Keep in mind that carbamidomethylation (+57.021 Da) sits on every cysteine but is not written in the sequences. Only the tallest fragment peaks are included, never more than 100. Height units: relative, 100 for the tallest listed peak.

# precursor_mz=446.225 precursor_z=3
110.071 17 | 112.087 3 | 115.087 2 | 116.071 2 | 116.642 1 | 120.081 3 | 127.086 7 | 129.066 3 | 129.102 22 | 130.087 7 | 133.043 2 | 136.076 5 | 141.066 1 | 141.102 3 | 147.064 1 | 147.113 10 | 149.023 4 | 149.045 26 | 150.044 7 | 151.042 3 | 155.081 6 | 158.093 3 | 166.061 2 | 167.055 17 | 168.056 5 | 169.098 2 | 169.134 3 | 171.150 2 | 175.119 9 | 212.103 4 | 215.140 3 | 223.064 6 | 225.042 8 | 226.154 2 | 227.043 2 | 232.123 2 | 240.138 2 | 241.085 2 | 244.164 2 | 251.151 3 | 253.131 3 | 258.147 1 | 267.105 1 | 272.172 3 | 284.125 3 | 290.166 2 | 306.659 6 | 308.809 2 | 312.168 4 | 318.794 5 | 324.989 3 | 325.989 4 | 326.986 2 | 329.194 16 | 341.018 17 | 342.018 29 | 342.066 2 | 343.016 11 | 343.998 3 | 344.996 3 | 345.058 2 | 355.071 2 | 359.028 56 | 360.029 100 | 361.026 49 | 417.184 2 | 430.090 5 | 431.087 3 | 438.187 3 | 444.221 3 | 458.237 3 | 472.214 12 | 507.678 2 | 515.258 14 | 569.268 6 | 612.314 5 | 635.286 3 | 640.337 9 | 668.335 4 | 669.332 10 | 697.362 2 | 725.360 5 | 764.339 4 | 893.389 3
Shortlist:
1. ERGEPVGPGEPGR - 0.99
Modified residues: none; Formula: C55H89N19O20; Calculated monoisotopic mass: 1335.6531 Da; Explained intensity: 17%; Backbone bonds with an ion: 8 of 12; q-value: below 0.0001; From protein: 2'-deoxynucleoside 5'-phosphate N-hydrolase 1 (DNPH1, G1TYL5); Taxon: Oryctolagus cuniculus; Measured neutral mass: 1335.653 Da
Annotation:
329.19	y3+
515.26	y5+
472.21	b4+
669.33	y7+
175.12	y1+
306.66	y6++
569.27	b5+
725.36	b7+
612.31	y6+
312.17	y3-NH3+
668.34	b6+
444.22	a4+
112.09	Imm-R-NH3
158.09	y1-NH3+
458.24	y4+
697.36	a7+

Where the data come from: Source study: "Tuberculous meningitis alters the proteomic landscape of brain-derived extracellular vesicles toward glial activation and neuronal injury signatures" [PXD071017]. The material is from Oryctolagus cuniculus. Conditions of this sample: material: brain-derived extracellular vesicles. Cleaved with trypsin. Source instrument: Orbitrap Exploris 240.